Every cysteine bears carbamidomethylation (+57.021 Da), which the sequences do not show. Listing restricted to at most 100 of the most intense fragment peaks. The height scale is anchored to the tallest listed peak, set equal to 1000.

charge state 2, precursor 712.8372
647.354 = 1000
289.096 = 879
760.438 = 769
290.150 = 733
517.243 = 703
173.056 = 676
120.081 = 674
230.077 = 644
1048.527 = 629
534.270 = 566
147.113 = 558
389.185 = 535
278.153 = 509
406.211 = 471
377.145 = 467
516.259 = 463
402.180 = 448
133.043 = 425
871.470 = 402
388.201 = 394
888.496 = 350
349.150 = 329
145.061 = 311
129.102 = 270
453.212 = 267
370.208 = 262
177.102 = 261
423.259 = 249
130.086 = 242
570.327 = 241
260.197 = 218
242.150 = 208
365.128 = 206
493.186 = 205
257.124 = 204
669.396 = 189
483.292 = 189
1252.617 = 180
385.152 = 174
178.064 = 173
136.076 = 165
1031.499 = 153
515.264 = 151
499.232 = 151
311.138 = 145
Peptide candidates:
1. (carb)-EGFCQLLQQMK | confident, 99%
Mods: carbamylation on the N-terminus | Chemical formula: C60H97N17O19S2 | Theoretical neutral mass: 1423.6588 Da | Backbone bonds with an ion: 10 of 10 | Protein's organism: Homo sapiens | Observed mass: 1423.660 Da | Residues the ladder does not order: none
Assignments: y1+ 147.113; y2+ 278.153; y3+ 406.211; y4+ 534.270; y5+ 647.354; y6+ 760.438; y7+ 888.496; y8+ 1048.527; y10+ 1252.617; b1+ 173.056; b2+ 230.077; b3+ 377.145; y1-H2O+ 129.102; y1-NH3+ 130.086; y3-H2O+ 388.201; y3-NH3+ 389.185; y4-NH3+ 517.243; y7-NH3+ 871.470; y8-NH3+ 1031.499; y8-NH3++ 516.259; a1+ 145.061; a3+ 349.150; QL internal 242.150; QQ internal 257.124; CQ internal 289.096; GFC internal 365.128; LQQ internal 370.208; CQL internal 402.180; QLLQ internal 483.292; GFCQ internal 493.186; CQLL internal 515.264; immonium F 120.081; immonium C(cam) 133.043

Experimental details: Biological source: Homo sapiens. Experimental condition: clinical group: histologically normal; time: adult; material: CD4+ T cells; extract: basic reversed-phase peptide fractionation; method: basic reversed-phase fractionation, LTQ Orbitrap Elite; fraction: 17. enzyme=trypsin. These are HCD spectra.